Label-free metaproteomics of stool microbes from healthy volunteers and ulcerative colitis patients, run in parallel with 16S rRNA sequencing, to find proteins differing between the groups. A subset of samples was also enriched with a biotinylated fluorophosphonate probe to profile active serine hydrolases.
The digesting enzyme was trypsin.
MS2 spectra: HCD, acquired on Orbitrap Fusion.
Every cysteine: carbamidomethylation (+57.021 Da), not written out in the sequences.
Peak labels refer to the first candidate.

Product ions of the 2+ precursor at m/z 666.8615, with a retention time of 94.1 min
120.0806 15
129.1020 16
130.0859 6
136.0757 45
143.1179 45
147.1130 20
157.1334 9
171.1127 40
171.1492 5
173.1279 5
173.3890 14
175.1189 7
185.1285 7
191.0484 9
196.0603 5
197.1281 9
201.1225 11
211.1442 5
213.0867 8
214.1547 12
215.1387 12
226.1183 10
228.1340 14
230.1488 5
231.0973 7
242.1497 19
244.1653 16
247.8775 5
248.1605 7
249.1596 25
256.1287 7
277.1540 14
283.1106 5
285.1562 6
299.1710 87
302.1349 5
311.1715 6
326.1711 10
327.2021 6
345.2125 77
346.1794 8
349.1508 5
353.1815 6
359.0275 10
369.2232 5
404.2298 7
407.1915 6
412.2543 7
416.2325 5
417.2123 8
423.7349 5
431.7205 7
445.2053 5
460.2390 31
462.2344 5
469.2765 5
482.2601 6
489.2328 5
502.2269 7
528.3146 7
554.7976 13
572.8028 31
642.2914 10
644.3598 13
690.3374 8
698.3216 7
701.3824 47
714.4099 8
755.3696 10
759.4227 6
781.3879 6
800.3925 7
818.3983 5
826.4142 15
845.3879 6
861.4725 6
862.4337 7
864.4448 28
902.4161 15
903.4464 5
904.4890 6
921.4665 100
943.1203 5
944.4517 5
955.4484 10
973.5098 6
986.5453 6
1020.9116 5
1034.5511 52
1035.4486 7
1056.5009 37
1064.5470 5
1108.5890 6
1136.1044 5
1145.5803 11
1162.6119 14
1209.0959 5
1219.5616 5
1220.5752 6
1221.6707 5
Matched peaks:
y1: 147.11
y2: 248.16
y3: 345.21
y4: 460.24
y6: 644.36
y7: 701.38
y8: 864.44
y9: 921.47
y10: 1034.55
y11: 1162.61
b2: 171.11
b3: 299.17
b4: 412.25
b5: 469.28
y1-H2O: 129.10
y1-NH3: 130.09
y2-H2O: 230.15
y3-H2O: 327.20
y11-NH3: 1145.58
y11-H2O 2+: 572.80
a2: 143.12
int(AI-CO): 157.13
int(AI): 185.13
int(DP): 213.09
int(QL-CO): 214.15
int(VQ): 228.13
int(QL): 242.15
int(IDP): 326.17
int(GYGA): 349.15
int(QLGY): 462.23
immonium Y: 136.08
Best match: AVQLGYGAIDPTK (99%)
Modified residues: none
Precursor mass error: -0.1 ppm
Matched intensity: 59%
Backbone bonds with an ion: 10 of 12
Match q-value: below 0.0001